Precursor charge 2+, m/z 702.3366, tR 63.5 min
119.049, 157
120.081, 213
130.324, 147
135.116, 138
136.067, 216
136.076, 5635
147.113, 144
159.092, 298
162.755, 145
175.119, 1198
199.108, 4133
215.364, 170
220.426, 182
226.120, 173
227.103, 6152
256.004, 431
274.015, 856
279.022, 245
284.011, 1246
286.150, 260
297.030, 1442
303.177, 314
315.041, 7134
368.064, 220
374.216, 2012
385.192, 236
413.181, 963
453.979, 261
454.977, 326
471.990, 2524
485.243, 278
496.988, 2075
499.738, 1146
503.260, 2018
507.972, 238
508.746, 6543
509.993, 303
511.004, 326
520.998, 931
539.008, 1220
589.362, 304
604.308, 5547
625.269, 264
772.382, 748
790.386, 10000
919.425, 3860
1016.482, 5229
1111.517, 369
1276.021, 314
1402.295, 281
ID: (-17.03)-QLYPEWTEAQR
Probability correct: 99%
Monoisotopic mass: 1402.6517 Da
Precursor error: +4.9 ppm
Taxon: Homo sapiens
Precursor neutral mass: 1402.659 Da
Residues whose order the peaks leave open: Q1-Y3
Peak annotations: y1 (175.119); y2 (303.177); y3 (374.216); y4 (503.260); y5 (604.308); y6 (790.386); y7 (919.425); y8 (1016.482); y8^2+ (508.746); b4 (485.243); y2-NH3 (286.150); y6-H2O (772.382); y8-H2O^2+ (499.738); internal PE-CO (199.108); internal PE (227.103); internal PEW (413.181); Y immonium (136.076); W immonium (159.092)

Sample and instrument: The sample derives from Homo sapiens. Protein digestion was performed with trypsin. Peptides were fragmented with HCD.